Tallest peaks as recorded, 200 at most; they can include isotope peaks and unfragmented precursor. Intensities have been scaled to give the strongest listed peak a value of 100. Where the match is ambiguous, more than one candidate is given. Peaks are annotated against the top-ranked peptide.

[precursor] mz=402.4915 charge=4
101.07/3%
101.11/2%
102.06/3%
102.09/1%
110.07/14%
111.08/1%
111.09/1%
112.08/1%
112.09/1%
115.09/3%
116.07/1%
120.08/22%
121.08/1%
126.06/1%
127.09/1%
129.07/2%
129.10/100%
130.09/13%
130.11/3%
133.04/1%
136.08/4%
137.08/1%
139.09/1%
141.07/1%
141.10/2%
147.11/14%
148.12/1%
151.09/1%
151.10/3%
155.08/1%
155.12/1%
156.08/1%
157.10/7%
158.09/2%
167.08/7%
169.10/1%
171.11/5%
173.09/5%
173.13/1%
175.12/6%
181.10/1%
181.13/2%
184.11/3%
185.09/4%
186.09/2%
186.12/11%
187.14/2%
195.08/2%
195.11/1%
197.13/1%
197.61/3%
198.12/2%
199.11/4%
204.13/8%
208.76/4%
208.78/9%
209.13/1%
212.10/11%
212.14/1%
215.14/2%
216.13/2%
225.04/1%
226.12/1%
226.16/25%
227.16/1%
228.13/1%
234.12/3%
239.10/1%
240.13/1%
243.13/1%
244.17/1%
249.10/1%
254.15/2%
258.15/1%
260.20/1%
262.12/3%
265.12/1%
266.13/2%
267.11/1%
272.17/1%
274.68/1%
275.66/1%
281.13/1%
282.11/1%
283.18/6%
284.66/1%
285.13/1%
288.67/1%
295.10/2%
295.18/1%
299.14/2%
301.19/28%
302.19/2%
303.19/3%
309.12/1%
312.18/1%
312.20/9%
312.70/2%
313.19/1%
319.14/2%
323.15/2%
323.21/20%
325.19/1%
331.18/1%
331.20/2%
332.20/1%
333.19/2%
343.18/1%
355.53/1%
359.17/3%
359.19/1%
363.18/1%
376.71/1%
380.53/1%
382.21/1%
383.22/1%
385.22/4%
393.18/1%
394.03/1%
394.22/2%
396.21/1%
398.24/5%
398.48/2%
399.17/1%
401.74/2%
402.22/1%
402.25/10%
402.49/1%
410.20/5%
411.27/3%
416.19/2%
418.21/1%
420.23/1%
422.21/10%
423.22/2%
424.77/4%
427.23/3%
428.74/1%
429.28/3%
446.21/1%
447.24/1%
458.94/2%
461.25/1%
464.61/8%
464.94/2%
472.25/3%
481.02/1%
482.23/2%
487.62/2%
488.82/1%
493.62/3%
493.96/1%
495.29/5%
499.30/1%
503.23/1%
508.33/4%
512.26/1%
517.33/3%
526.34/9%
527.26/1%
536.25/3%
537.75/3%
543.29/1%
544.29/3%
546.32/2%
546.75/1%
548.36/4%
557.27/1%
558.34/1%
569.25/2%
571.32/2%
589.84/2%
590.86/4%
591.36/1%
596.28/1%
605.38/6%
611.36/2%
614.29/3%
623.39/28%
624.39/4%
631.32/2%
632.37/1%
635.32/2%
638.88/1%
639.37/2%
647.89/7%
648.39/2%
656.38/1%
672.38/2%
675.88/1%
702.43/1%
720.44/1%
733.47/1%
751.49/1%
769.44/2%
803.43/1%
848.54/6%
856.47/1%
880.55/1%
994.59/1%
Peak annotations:
147.11 → y1
204.13 → y2
301.19 → y3
151.10 → y3++
429.28 → y4
526.34 → y5
623.39 → y6
312.20 → y6++
751.49 → y7
848.54 → y8
424.77 → y8++
488.82 → y9++
517.33 → y10++
590.86 → y11++
647.89 → y12++
464.61 → y13+++
493.62 → y14+++
216.13 → b2
313.19 → b3
157.10 → b3++
427.23 → b4
631.32 → b6
856.47 → b8
428.74 → b8++
589.84 → b11++
487.62 → b14+++
129.10 → y1-H2O
130.09 → y1-NH3
186.12 → y2-H2O
283.18 → y3-H2O
411.27 → y4-H2O
639.37 → y12-NH3++
198.12 → b2-H2O
199.11 → b2-NH3
295.18 → b3-H2O
410.20 → b4-NH3
557.27 → b5-NH3
614.29 → b6-NH3
420.23 → b8-NH3++
101.11 → a1
398.24 → prec-NH3++++
402.49 → prec++++
281.13 → SPN-H2O internal
299.14 → SPN internal
319.14 → NFG internal
323.21 → PKP internal
333.19 → FGK internal
359.17 → PNF internal
416.19 → PNFG internal
446.21 → SPNF internal
447.24 → NFGK internal
544.29 → PNFGK internal
548.36 → PKPPK internal
120.08 → Imm-F
121.08 → Imm-F iso1
130.11 → y1-H2O iso1
148.12 → y1 iso1
302.19 → y3 iso1
312.70 → y6++ iso1
398.48 → prec-NH3++++ iso1
464.94 → y13+++ iso1
493.96 → y14+++ iso1
591.36 → y11++ iso1
624.39 → y6 iso1
648.39 → y12++ iso1
First choice: KSPNFGKPKPPKPGK 0.99
Modifications: none; Formula: C75H123N21O18; Explained intensity: 58%; Peptide ends: one end was not made by the enzyme; Order taken from the database: none

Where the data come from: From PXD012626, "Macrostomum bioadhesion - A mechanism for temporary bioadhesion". Sample source (organism): Macrostomum lignano. Sample details: strain: DV1; material: tail tissue; extract: deglycosylated. Cleavage enzyme: trypsin. Note that the data were acquired on Q Exactive with HCD fragmentation.